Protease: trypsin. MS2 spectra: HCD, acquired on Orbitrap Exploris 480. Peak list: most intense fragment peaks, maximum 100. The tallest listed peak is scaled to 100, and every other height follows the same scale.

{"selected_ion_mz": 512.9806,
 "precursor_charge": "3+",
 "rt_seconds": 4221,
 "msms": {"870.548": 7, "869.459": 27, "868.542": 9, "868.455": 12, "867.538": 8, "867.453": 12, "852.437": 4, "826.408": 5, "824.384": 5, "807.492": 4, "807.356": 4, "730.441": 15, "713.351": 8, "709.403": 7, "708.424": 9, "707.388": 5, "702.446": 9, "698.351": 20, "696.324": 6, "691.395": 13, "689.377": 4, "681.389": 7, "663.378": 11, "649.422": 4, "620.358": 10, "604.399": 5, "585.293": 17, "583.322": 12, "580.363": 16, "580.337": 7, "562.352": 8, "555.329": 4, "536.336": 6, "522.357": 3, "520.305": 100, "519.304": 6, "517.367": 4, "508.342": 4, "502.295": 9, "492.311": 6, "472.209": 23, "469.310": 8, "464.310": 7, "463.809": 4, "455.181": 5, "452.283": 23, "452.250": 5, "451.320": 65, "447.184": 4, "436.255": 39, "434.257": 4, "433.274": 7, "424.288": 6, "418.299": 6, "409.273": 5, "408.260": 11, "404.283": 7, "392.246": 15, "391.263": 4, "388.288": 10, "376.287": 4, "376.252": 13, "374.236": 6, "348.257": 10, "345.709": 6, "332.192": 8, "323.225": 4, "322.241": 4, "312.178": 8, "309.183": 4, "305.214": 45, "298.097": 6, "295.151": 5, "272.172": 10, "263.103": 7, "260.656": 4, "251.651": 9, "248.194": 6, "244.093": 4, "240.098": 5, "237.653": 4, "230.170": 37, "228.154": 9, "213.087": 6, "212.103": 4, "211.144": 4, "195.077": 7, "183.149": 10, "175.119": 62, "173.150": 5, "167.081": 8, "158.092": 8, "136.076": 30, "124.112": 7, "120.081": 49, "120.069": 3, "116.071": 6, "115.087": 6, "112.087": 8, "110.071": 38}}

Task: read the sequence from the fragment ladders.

The precursor m/z of 512.9806 at charge 3+ translates to a neutral mass of 1535.920 Da.

y fragments, read from the C-terminus, starting with one water and one proton (19.018):
y1 451.320: +432.302 = K(+304.21)
y2 580.363: +129.043 = E
y3 708.424: +128.061 = Q
y4 807.492: +99.068 = V
Gap from the last y ion to MH+: 729.44 = a gap that this step does not resolve

b ions, from the N-terminus, starting at a proton (1.007):
b1 392.246: +391.239 = S with the terminal +304.21
b2 520.305: +128.059 = Q
b4 730.441: +210.136 = possibly L/I + P

The steps fix (+304.21)-SQ[210.136]VQEK(+304.21), where a mass stands for residues that they leave open.

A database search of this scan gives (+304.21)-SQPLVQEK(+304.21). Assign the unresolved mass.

The gap of 210.136 is PL, calculated 210.137.
Peptide mass: 1535.917 Da (calculated).

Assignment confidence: 99%
Ion assignments: 451.320 y1, 580.363 y2, 708.424 y3, 807.492 y4, 392.246 b1, 520.305 b2, 730.441 b4, 562.352 y2-H2O, 691.395 y3-NH3, 345.709 y3-H2O++, 502.295 b2-H2O, 492.311 a2, 702.446 a4, 305.214 intact tag
Likely also present: (+304.21)-MFDQQIC(+57.02)HR (3+, m/z 513.59): 175.119 y1, 312.178 y2, 472.209 y3, 583.322 b2, 585.293 y4, 698.351 b3, 713.351 y5, 826.408 b4